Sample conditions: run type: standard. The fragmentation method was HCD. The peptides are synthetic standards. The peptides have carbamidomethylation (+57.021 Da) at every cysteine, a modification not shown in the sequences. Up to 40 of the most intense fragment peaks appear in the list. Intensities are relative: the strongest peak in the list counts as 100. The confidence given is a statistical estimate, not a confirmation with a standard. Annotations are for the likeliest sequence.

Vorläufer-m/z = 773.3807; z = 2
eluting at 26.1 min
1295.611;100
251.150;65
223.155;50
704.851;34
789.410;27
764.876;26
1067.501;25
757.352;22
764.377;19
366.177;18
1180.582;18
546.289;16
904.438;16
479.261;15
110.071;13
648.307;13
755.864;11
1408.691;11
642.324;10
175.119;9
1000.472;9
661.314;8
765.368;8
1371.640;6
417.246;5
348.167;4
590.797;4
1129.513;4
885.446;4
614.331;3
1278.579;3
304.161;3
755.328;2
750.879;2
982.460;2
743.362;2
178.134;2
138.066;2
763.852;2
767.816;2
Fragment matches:
y1: 175.119
y2: 304.161
y3: 417.246
y4: 546.289
y5: 661.314
y6: 789.410
y7: 904.438
y8: 1067.501
y9: 1180.582
y9(2+): 590.797
y10: 1295.611
y10(2+): 648.307
y11: 1408.691
y11(2+): 704.851
b2: 251.150
b3: 366.177
b4: 479.261
b5: 642.324
b6: 757.352
b7: 885.446
b8: 1000.472
b9: 1129.513
b11: 1371.640
y10-NH3: 1278.579
b3-H2O: 348.167
b8-H2O: 982.460
a2: 223.155
a5: 614.331
precursor-H2O(2+): 764.377
immonium H: 110.071
precursor-H2O(2+) isotope: 764.876
Interpretation: HIDLYDKDEIER (99%)
Intensity explained: 95%